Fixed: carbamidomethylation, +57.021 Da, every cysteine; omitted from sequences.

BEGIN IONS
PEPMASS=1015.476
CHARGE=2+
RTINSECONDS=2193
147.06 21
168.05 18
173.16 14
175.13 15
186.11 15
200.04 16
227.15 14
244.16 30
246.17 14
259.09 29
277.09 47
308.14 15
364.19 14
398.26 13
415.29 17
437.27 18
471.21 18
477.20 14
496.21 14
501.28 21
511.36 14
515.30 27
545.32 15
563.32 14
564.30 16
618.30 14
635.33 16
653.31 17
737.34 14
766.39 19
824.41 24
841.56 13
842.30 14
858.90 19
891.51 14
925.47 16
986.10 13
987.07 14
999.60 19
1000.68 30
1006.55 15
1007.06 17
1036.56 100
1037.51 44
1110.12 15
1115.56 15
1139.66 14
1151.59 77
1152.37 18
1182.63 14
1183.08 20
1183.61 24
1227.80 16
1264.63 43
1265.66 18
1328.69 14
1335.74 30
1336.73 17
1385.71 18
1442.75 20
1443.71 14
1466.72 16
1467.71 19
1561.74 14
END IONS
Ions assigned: 173.16 -> a2; 175.13 -> y1; 437.27 -> y3; 564.30 -> b5; 766.39 -> b7; 824.41 -> y6; 1006.55 -> precursor-H2O²⁺; 1036.56 -> y8; 1037.51 -> y8 iso1; 1151.59 -> y9; 1264.63 -> y10; 1265.66 -> y10 iso1; 1335.74 -> y11; 1336.73 -> y11 iso1; 1466.72 -> y12
Proposed peptides:
  ISSFEMAIDPDQCVYVR 0.99
Modifications: only the fixed ones
Molecular formula: C88H136N22O29S2
Calculated monoisotopic mass: 2028.9285 Da
Matched intensity: 35%
Bonds covered: 8 of 16
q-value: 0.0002
Taxon: Nitrosopumilus maritimus
Precursor neutral mass: 2028.937 Da

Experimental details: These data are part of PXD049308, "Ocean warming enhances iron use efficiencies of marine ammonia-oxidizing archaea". The analysed material came from Nitrosopumilus maritimus SCM1. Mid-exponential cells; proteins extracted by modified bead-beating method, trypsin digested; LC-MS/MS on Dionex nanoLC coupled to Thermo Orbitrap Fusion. Recorded for this sample: strain: SCM1; material: whole cells; medium: trace metal clean medium with 1 mM ammonia. Digestion enzyme: trypsin. The mass spectrometer used for acquisition was Orbitrap Fusion. Expect fragment mass errors of up to 0.5 m/z.